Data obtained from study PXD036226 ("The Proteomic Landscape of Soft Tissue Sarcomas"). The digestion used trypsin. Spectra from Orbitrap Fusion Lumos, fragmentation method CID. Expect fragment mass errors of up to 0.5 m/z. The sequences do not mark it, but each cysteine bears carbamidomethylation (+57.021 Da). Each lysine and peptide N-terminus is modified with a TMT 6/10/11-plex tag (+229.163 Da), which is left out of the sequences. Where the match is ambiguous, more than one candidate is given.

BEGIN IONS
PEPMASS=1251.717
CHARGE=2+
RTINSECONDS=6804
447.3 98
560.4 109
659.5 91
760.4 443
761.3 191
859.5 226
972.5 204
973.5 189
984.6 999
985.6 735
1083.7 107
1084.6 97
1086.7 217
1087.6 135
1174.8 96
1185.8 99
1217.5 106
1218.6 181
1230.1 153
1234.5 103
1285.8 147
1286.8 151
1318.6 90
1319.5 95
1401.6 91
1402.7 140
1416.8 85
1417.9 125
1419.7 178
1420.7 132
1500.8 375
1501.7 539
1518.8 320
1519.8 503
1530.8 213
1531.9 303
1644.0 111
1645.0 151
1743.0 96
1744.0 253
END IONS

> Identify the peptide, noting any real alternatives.
1. TWGADVINMTTVPEVVLAK | almost certain

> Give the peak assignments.
447.3 (y2), 560.4 (y3), 659.5 (y4), 984.6 (y7), 1083.7 (y8), 1285.8 (y10), 1416.8 (y11), 1530.8 (y12), 1644.0 (y13), 1743.0 (y14), 760.4 (b5), 859.5 (b6), 972.5 (b7), 1217.5 (b9), 1318.6 (b10), 1419.7 (b11), 1518.8 (b12), 1401.6 (b11-H2O), 1402.7 (b11-NH3), 1500.8 (b12-H2O), 1501.7 (b12-NH3), 1086.7 (b8 or y18^2), 761.3 (b5 13C), 985.6 (y7 13C), 1420.7 (b11 13C)

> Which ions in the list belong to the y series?
y2, y3, y4, y7, y8, y10, y11, y12, y13 and y14.

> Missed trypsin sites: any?
There are none.